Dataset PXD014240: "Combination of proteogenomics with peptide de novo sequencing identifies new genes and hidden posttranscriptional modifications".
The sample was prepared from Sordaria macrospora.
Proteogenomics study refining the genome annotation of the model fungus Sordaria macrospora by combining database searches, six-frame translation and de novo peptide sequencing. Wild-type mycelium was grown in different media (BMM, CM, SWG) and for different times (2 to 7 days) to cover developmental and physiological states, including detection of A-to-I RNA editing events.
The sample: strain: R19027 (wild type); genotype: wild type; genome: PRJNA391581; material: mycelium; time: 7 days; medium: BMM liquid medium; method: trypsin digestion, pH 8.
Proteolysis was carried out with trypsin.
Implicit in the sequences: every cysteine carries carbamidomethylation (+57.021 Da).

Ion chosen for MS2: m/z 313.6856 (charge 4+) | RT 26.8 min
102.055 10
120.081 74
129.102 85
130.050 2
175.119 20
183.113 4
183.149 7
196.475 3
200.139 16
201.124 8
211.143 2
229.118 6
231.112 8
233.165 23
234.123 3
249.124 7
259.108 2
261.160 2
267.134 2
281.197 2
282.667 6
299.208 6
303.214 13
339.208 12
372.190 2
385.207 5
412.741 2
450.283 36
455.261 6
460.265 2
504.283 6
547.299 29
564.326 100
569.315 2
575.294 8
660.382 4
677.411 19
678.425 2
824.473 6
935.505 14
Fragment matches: y1 +R = 175.119, y2 +K = 303.214, y3 +F = 450.283, y4 +N = 564.326, y4^2 = 282.667, y5 +I = 677.411, y5^2 = 339.208, y6 +F = 824.473, y6^2 = 412.741, b2 +AK = 200.139, b3 +V = 299.208, y4-NH3 = 547.299, y5-NH3 = 660.382, y7-H2O = 935.505, b2-NH3 = 183.113, b3-H2O = 281.197, int VE-CO = 201.124, int VE = 229.118, int FI-CO = 233.165, int FI = 261.160, int KVEF = 504.283, immonium E = 102.055, immonium F = 120.081
Interpretation: AKVEFINFKR
Reliability: very strong
Other candidates: n/a
PTMs: none | Chemical formula: C59H94N16O14 | Precursor mass error: -0.2 ppm | Matched intensity: 74% | Bonds covered: 8 of 9 | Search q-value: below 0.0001 | Protein: HECT-type E3 ubiquitin transferase (SMACR_06263, A0A8S8ZDN5) | Protein positions: 2104-2113 | Species: Sordaria macrospora | Observed mass: 1250.713 Da | Residues the ladder does not order: A1-K2